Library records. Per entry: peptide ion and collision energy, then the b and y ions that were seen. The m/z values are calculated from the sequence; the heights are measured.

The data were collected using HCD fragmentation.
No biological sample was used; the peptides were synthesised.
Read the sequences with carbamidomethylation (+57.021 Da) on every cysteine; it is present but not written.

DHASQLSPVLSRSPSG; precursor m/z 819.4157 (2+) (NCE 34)
253.093 100 b2
260.124 5 y3
324.130 50 b3
411.162 15 b4
503.257 5 y5
539.221 19 b5
590.289 11 y6
652.305 13 b6
703.373 9 y7
739.337 11 b7
761.902 8 y15 2+
802.442 7 y8
899.495 55 y9
986.527 49 y10
1099.611 27 y11
1227.669 14 y12
1314.701 29 y13
1385.738 22 y14

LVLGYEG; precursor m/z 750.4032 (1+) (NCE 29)
205.082 18 y2
213.160 38 b2
326.244 15 b3
368.145 23 y3
383.265 29 b4
425.167 23 y4
538.251 100 y5
546.329 49 b5
675.371 48 b6

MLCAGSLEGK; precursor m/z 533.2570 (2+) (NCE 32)
147.113 14 y1
204.134 18 y2
245.132 24 b2
333.177 20 y3
405.162 13 b3
411.195 11 y8 2+
446.261 11 y4
533.293 19 y5
590.314 40 y6
661.352 53 y7
821.382 100 y8
934.466 16 y9

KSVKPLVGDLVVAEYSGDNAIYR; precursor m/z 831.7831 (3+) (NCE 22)
175.119 13 y1
315.203 6 b3
338.182 35 y2
443.298 8 b4
448.217 2 y8 2+
451.266 12 y3
462.779 3 b9 2+
519.321 18 b10 2+
522.303 5 y4
529.749 13 y9 2+
568.856 60 b11 2+
594.270 5 y10 2+
618.390 75 b12 2+
629.789 10 y11 2+
636.346 8 y5
653.434 2 b6
653.908 64 b13 2+
679.323 17 y12 2+
718.430 100 b14 2+
728.857 4 y13 2+
751.373 16 y6
752.503 7 b7
799.961 100 b15 2+
808.395 92 y7
843.477 77 b16 2+
871.988 13 b17 2+
895.427 93 y8
924.551 2 b9
929.501 8 b18 2+
986.523 3 b19 2+
1022.042 16 b20 2+
1026.026 4 y19 2+
1037.635 5 b10
1058.490 65 y9
1078.583 27 b21 2+
1136.704 17 b11
1160.115 7 b22 2+
1187.533 40 y10
1235.772 8 b12
1258.570 42 y11
1306.809 3 b13
1357.638 18 y12
1435.852 4 b14
1456.707 2 y13

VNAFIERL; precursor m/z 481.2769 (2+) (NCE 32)
132.102 7 y1
214.119 60 b2
285.156 14 b3
288.203 9 y2
339.203 2 y5 2+
417.246 36 y3
530.330 77 y4
677.398 69 y5
748.435 100 y6
862.478 56 y7

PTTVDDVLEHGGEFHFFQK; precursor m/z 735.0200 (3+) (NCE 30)
147.113 13 y1
199.108 58 b2
275.171 15 y2
300.155 15 b3
399.224 6 b4
422.240 29 y3
514.251 8 b5
548.764 3 y9 2+
554.269 3 b10 2+
569.308 23 y4
617.294 32 y10 2+
629.278 11 b6
675.812 3 b13 2+
681.815 8 y11 2+
706.367 13 y5
728.346 8 b7
738.357 16 y12 2+
749.346 2 b14 2+
787.891 15 y13 2+
817.876 8 b15 2+
841.430 3 b8
845.405 26 y14 2+
853.436 11 y6
891.410 5 b16 2+
902.918 53 y15 2+
952.452 42 y16 2+
964.944 6 b17 2+
970.473 2 b9
982.478 6 y7
1002.976 100 y17 2+
1039.500 11 y8
1053.500 73 y18 2+
1096.521 37 y9
1233.580 24 y10
1362.623 11 y11
1475.707 6 y12

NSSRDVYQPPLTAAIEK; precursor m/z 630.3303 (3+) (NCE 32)
147.113 12 y1
202.082 5 b2
276.155 8 y2
280.625 2 b5 2+
330.159 4 b6 2+
389.239 5 y3
411.691 6 b7 2+
421.753 22 y8 2+
445.215 2 b4
460.277 7 y4
470.279 100 y9 2+
475.720 7 b8 2+
524.246 3 b9 2+
531.314 7 y5
560.242 15 b5
572.773 2 b10 2+
632.361 21 y6
659.311 51 b6
745.445 13 y7
807.418 1 b15 2+
822.374 60 b7
842.498 59 y8
939.551 98 y9
950.433 80 b8

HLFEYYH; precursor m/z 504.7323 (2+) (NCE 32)
156.077 100 y1
251.150 45 b2
319.140 29 y2
398.219 6 b3
482.203 9 y3
527.261 22 b4
611.246 6 y4
690.325 16 b5
758.314 23 y5
871.398 10 y6

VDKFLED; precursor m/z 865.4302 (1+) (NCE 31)
215.103 5 b2
263.087 8 y2
343.198 48 b3
376.171 5 y3
490.266 100 b4
523.240 7 y4
603.350 54 b5
651.335 21 y5
732.393 30 b6

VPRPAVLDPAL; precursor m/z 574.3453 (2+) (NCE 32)
132.102 3 y1
203.139 4 y2
300.192 34 y3
353.230 4 b3
415.219 4 y4
424.753 18 b8 2+
473.279 8 b9 2+
508.798 1 b10 2+
521.319 4 b5
620.388 12 b6
733.472 14 b7
848.499 100 b8
1016.589 8 b10

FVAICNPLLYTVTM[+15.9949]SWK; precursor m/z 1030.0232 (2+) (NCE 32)
147.113 3 y1
247.144 73 b2
318.181 100 b3
333.192 6 y2
420.224 11 y3
431.265 11 b4
567.260 8 y4
591.296 4 b5
668.307 28 y5
677.857 3 y11 2+
705.339 4 b6
767.376 11 y6
802.392 2 b7
868.423 27 y7
915.476 2 b8
1028.560 2 b9
1031.487 40 y8
1144.571 21 y9
1257.655 6 y10
1354.708 42 y11
1468.750 13 y12
1628.781 14 y13
1741.865 2 y14
1812.902 2 y15